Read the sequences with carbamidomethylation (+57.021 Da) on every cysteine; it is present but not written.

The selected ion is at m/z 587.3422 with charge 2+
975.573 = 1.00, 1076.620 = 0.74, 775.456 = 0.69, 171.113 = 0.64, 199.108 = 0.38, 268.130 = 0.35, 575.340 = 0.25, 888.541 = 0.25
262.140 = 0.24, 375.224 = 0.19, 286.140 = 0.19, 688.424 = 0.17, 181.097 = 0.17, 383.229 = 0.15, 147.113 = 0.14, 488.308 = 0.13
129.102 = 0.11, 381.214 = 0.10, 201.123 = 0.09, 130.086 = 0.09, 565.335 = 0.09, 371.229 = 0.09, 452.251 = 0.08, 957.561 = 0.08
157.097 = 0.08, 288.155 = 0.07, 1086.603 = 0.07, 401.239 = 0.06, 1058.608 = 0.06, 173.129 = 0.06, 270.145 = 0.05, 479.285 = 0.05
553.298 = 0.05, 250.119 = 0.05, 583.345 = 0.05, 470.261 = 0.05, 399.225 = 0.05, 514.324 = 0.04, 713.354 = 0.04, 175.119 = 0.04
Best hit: PTSISLSLLDK
Confidence: 99%
Mods: none
Elemental formula: C52H92N12O18
Monoisotopic mass: 1172.6653 Da
Error: +3.9 ppm
Protein's organism: Homo sapiens
Residues whose order the peaks leave open: none
What each peak is:
129.102: y1-H2O
130.086: y1-NH3
147.113: y1
171.113: a2
173.129: int(SI-CO)
181.097: b2-H2O
199.108: b2
201.123: int(SI)
262.140: y2
268.130: b3-H2O
270.145: int(SIS-H2O)
286.140: b3
288.155: int(SIS)
371.229: a4
375.224: y3
381.214: b4-H2O
399.225: b4
401.239: int(SISL)
479.285: y9-H2O²⁺
488.308: y4
575.340: y5
688.424: y6
775.456: y7
888.541: y8
957.561: y9-H2O
975.573: y9
1058.608: y10-H2O
1076.620: y10

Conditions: Sample from Homo sapiens. Experimental condition: material: stimulated saliva; extract: LysC and trypsin digest; method: nano-LC C18 reversed phase, Q Exactive HF, top12 DDA HCD. The spectra were recorded with HCD fragmentation.